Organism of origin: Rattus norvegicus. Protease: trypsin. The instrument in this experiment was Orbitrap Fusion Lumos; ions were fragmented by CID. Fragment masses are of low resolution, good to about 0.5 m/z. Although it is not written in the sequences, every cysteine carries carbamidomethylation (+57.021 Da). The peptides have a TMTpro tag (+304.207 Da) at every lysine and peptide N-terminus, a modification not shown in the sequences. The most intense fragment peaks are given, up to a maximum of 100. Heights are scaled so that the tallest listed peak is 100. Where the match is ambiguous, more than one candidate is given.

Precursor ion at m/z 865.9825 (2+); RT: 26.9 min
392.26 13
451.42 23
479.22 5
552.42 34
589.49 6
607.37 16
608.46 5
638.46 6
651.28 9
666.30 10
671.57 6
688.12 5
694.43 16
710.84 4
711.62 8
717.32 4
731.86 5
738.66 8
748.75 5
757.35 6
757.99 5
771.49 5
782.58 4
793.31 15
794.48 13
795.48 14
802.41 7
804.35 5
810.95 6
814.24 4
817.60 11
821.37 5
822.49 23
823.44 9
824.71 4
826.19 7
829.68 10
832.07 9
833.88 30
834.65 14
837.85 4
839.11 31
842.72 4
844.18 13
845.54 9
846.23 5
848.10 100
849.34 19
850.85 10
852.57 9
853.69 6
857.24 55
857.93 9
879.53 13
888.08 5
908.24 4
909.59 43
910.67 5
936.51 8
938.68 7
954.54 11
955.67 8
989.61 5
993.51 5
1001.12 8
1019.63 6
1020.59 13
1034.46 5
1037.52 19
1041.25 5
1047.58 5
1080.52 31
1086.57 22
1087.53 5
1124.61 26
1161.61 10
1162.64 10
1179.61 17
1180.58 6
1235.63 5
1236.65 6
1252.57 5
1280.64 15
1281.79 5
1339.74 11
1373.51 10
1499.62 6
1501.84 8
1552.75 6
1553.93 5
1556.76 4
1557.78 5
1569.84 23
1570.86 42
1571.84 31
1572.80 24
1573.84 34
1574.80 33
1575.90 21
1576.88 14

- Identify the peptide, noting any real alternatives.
  SSQSQGGGSVTK [firm, 99%]

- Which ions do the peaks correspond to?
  {"y1": 451.42, "y2": 552.42, "y5": 795.48, "y6": 852.57, "y7": 909.59, "y8": 1037.52, "y9": 1124.61, "y11": 1339.74, "b1": 392.26, "b2": 479.22, "b3": 607.37, "b4": 694.43, "b5": 822.49, "b6": 879.53, "b7": 936.51, "b8": 993.51, "b9": 1080.52, "b10": 1179.61, "b11": 1280.64, "y8-H2O": 1019.63, "y8-NH3": 1020.59, "y10-NH3": 1235.63, "b3-H2O": 589.49, "b5-H2O": 804.35, "b10-H2O": 1161.61, "b10-NH3": 1162.64, "p-H2O^2": 857.24, "b3+i": 608.46, "b5+i": 823.44, "y6+i": 853.69, "y7+i": 910.67, "b10+i": 1180.58, "b11+i": 1281.79}

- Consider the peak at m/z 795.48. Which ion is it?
  The peak at m/z 795.48 is the ion y5, which here means the last 5 residues (GSVTK), charge 1+.

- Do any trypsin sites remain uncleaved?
  No.

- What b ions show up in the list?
  b1, b2, b3, b4, b5, b6, b7, b8, b9, b10 and b11.

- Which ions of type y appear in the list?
  y1, y2, y5, y6, y7, y8, y9 and y11.